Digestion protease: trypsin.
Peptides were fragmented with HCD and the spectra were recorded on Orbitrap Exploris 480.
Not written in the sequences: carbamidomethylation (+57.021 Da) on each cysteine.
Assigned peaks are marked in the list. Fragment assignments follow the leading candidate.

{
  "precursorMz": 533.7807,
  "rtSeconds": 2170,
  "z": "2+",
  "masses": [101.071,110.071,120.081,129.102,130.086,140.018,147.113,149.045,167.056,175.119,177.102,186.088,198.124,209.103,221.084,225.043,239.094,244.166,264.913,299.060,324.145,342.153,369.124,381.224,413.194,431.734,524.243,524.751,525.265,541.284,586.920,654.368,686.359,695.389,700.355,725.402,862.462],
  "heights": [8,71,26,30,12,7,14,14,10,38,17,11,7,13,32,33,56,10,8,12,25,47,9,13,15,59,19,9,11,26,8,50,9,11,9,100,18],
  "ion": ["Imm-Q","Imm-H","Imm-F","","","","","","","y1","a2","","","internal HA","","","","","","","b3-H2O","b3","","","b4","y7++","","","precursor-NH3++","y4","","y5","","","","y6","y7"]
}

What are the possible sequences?
1. GFHALQTHR: 99%

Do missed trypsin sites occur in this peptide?
No missed sites.

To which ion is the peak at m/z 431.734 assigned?
The ion y7++ accounts for m/z 431.734: the last 7 residues (HALQTHR), charge 2+.